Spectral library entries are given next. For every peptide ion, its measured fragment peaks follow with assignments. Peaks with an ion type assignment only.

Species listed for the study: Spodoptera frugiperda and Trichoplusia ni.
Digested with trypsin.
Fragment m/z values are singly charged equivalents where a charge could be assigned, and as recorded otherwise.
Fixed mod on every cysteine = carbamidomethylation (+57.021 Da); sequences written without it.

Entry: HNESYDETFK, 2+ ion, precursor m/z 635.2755
110.072 100 H immonium
120.081 22 F immonium
129.102 24 y1-H2O
130.086 17 y1-NH3
136.076 14 Y immonium
147.113 26 y1
235.083 4 b2-NH3
252.110 11 b2
294.181 8 y2
365.124 5 b6-NH3++
395.229 5 y3
746.271 4 b6
1132.478 4 y9
Probability: 99%